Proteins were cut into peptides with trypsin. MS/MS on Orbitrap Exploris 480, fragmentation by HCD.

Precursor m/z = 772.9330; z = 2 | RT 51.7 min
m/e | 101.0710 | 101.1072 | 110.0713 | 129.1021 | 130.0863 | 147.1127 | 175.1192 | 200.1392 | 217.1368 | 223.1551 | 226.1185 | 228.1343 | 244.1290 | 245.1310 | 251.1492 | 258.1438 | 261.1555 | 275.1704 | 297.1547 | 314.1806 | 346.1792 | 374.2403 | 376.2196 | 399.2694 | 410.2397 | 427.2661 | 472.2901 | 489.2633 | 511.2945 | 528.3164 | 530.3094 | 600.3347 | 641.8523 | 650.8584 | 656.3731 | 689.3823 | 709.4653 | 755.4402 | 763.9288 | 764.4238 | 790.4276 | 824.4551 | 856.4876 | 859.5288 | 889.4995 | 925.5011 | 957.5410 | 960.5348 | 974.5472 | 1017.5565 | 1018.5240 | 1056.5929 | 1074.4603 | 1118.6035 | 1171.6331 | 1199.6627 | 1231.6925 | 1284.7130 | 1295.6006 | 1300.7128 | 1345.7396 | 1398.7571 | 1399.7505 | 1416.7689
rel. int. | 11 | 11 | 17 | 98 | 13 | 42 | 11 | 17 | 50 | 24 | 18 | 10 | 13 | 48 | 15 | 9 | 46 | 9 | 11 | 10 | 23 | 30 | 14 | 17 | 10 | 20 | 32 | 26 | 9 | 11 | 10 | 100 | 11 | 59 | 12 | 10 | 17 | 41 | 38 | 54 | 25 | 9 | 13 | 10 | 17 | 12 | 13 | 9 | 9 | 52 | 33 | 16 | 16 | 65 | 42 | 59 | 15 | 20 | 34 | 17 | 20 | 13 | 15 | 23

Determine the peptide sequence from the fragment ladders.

Precursor m/z 772.9330 at 2+ works out to 1543.851 Da neutral mass.

y series, read from the C-terminus, beginning at water plus a proton (19.018):
y1 147.1127: +128.0949 = K
y2 261.1555: +114.0428 = N
y3 374.2403: +113.0848 = L/I
y4 489.2633: +115.0230 = D
y6 689.3823: +200.1190 = tentatively L/I + S, or T + V, order unknown
y7 790.4276: +101.0453 = T
y8 889.4995: +99.0719 = V
y9 960.5348: +71.0353 = A
y10 1017.5565: +57.0217 = G
y11 1118.6035: +101.0470 = T
y12 1231.6925: +113.0890 = L/I
y13 1345.7396: +114.0471 = N
y14 1416.7689: +71.0293 = A
Subtract the last y ion from the whole peptide (MH+): 128.09 = K

We read the b series from the N-terminus, starting from a proton (1.007):
b2 200.1392: +199.1319 = tentatively A + K, order unknown
b3 314.1806: +114.0414 = N
b4 427.2661: +113.0855 = L/I
b5 528.3164: +101.0503 = T
b 656.3731: +128.0567 = tentatively Q, or A + G, order unknown
b 755.4402: +99.0671 = V
b 856.4876: +101.0474 = T
b 957.5410: +101.0534 = T
b 1171.6331: +214.0921 = tentatively D + V, order unknown
b 1284.7130: +113.0799 = L/I
b 1398.7571: +114.0441 = N
MH+ less water exceeds the last b ion by 128.09, corresponding to K

Given the precursor mass, the b ion at 957.5410 and the y ion at 489.2633 break bonds that are 99.06 apart: V

matched_peptide = KANLTGAVTTVDLNK; calculated_mass = 1543.857 Da. The ladders do not distinguish L from I.

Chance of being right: 0.99
Peak annotations: a1 = 101.11; y1-H2O = 129.10; y1-NH3 = 130.09; y1 = 147.11; b2 = 200.14; int NL = 228.13; y2-NH3 = 244.13; y2 = 261.16; b3-NH3 = 297.15; b3 = 314.18; y3 = 374.24; a4 = 399.27; b4-NH3 = 410.24; b4 = 427.27; y4 = 489.26; b5 = 528.32; b7 = 656.37; y6 = 689.38; b8 = 755.44; precursor-H2O 2+ = 763.93; precursor-NH3 2+ = 764.42; y7 = 790.43; b9 = 856.49; y8 = 889.50; b10 = 957.54; y9 = 960.53; y10 = 1017.56; y11 = 1118.60; b12 = 1171.63; y12 = 1231.69; b13 = 1284.71; y13 = 1345.74; b14 = 1398.76; y14-NH3 = 1399.75; y14 = 1416.77
Likely co-fragmented peptide: MITPQDKELLTQK (2+, m/z 772.92): b2 = 245.13; y2 = 275.17; b3 = 346.18; y3 = 376.22; y7 = 859.53; y8 = 974.55; y10 = 1199.66; y11 = 1300.71